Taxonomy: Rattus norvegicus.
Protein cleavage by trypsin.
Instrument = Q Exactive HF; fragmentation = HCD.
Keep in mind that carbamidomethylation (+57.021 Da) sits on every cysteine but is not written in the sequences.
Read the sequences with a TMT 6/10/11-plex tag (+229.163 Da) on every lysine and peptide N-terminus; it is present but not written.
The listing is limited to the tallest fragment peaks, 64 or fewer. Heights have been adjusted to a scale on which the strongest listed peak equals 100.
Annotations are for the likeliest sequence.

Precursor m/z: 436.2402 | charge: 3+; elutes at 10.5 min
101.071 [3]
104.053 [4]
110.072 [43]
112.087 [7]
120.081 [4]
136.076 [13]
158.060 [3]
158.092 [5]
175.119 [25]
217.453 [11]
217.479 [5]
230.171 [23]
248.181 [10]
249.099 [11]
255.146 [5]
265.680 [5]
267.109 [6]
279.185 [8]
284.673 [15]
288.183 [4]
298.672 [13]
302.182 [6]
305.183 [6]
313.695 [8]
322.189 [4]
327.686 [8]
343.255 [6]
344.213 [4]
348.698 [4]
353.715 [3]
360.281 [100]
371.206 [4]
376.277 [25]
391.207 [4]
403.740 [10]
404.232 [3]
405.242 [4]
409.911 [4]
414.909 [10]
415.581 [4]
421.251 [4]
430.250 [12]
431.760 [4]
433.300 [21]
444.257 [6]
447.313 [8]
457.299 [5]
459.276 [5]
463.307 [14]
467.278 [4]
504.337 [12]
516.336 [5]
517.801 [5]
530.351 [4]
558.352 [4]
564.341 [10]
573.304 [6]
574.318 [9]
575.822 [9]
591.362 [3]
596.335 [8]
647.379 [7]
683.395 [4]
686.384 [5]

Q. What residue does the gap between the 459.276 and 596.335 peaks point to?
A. Difference 137.059, in line with histidine (H) (residue mass 137.059).

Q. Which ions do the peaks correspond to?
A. immonium Q (101.071), immonium M (104.053), immonium H (110.072), tag ion (230.171), b3++ (298.672), y1 (376.277), precursor-CH4SO+++ (414.909), y2 (433.300), b2 (459.276), y3 (564.341), b3 (596.335), y4-CH4SO (647.379)

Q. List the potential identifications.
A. QTHM(ox)MGK
ID confidence: 0.95
Other contenders: none